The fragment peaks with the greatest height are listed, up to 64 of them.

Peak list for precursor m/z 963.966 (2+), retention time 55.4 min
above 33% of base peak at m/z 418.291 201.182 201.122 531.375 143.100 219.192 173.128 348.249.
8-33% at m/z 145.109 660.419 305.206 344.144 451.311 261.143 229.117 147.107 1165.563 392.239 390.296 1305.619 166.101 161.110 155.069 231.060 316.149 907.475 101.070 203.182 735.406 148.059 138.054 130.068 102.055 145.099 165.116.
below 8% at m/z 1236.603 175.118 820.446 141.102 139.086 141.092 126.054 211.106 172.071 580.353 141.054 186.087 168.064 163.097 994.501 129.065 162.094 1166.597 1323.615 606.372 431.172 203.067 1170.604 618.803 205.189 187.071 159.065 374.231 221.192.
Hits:
1. [+304.2054]-IIEC[+57.0215]SSGNASIDDLE, 0.99
Molecular formula: C72[13C]7H131N20[15N]O32S; Matched intensity: 35%; Species: Drosophila melanogaster; Observed mass: 1925.917 Da; Stretches of unproven order: G7-N8, I11-D13
Ion assignments: 418.291 [b1], 531.375 [b2], 660.419 [b3], 344.144 [internal IDD], 261.143 [y2], 1165.563 [b8], 390.296 [a1], 1305.619 [b10-18], 316.149 [internal SID], 907.475 [b5], 148.059 [y1], 102.055 [Imm-E], 1236.603 [b9], 820.446 [b4], 994.501 [b6], 1323.615 [b10], 431.172 [internal SIDD]

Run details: Sample: Drosophila melanogaster. Conditions of this sample: material: male reproductive system (testis, accessory gland, ejaculatory duct, ejaculatory bulb); extract: TiO2 phosphopeptide enrichment; mixed conditions: Wolbachia wMel-infected and uninfected males, 3 replicates each. Digest: trypsin. Instrument: Q Exactive HF, HCD.